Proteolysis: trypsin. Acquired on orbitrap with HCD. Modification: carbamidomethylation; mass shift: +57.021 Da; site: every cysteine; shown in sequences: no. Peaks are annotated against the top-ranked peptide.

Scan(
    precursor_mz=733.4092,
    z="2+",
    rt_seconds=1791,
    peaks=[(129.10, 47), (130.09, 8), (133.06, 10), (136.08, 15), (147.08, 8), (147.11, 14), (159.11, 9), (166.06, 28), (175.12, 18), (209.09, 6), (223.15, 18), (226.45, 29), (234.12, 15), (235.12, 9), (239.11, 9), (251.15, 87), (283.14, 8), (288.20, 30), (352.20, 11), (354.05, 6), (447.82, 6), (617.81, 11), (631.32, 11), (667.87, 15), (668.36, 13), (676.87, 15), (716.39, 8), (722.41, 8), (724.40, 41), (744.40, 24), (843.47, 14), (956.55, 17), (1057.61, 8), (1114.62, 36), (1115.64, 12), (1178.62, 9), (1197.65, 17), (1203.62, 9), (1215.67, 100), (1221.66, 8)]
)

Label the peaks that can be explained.
175.12 y(1) +R
288.20 y(2) +L
631.32 y(5) +NND
744.40 y(6) +L
843.47 y(7) +V
956.55 y(8) +L
1057.61 y(9) +T
1114.62 y(10) +G
1215.67 y(11) +T
676.87 y(12)++ +H
251.15 b(2) +LH
352.20 b(3) +T
722.41 b(7)
1178.62 b(11)
1197.65 y(11)-H2O
667.87 y(12)-H2O++
668.36 y(12)-NH3++
223.15 a(2)
724.40 prec-H2O++
239.11 int(HT)

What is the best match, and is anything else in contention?
LHTGTLVLNNDLR
Match probability: 99%

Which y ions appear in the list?
y1, y2, y5, y6, y7, y8, y9, y10, y11 and y12.

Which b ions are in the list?
b2, b3, b7 and b11.

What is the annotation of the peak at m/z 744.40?
m/z 744.40, ion y(6), the last 6 residues (LNNDLR), charge 1+.